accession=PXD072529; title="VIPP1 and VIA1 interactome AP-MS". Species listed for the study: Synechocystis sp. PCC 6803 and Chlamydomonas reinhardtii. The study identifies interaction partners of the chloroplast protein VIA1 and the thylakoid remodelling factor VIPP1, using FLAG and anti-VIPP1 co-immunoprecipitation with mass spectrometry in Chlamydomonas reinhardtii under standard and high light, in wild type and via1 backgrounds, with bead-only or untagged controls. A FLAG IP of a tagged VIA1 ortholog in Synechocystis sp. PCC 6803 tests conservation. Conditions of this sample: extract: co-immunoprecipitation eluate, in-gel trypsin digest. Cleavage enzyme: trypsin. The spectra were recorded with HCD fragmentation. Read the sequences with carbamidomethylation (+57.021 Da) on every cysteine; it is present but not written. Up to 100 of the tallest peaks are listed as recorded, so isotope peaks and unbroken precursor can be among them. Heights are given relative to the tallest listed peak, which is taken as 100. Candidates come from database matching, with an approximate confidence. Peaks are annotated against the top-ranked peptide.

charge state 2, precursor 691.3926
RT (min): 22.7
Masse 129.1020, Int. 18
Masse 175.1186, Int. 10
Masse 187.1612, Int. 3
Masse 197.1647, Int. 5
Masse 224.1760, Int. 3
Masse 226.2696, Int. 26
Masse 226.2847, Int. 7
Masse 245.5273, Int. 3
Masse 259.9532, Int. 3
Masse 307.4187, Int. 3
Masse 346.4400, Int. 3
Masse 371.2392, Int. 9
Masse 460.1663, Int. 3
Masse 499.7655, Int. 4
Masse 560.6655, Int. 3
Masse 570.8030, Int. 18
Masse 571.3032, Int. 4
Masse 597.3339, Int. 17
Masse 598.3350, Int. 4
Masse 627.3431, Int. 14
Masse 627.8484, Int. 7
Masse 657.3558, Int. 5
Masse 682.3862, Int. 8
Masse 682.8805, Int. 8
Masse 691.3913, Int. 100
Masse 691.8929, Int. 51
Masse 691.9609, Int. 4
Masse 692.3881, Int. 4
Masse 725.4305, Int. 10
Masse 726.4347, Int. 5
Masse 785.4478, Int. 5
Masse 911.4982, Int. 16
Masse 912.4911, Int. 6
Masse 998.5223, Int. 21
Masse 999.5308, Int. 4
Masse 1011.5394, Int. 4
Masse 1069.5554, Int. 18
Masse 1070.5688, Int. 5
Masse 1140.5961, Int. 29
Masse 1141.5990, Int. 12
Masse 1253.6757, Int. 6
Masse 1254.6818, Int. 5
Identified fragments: 175.1186 is y(1), 224.1760 is b(2)-H2O, 371.2392 is y(3), 499.7655 is y(9)(2+), 570.8030 is y(11)(2+), 571.3032 is y(11)(2+) iso1, 597.3339 is y(5), 598.3350 is y(5) iso1, 627.3431 is y(12)(2+), 627.8484 is y(12)(2+) iso1, 657.3558 is b(7), 682.3862 is precursor-H2O(2+), 691.3913 is precursor(2+), 691.8929 is precursor(2+) iso1, 725.4305 is y(6), 726.4347 is y(6) iso1, 785.4478 is b(8), 911.4982 is y(8), 998.5223 is y(9), 999.5308 is y(9) iso1, 1011.5394 is b(10), 1069.5554 is y(10), 1140.5961 is y(11), 1141.5990 is y(11) iso1, 1253.6757 is y(12), 1254.6818 is y(12) iso1
Call: KLAASGEKPEPVR (confident)
Modified residues: none; Molecular formula: C60H104N18O19; Precursor error: -1.3 ppm; From protein: Uncharacterized protein (CHLRE_08g360900v5, A8J493); Location: 65-77; Residues whose order the peaks leave open: G6-E7, P9-E10, P11-V12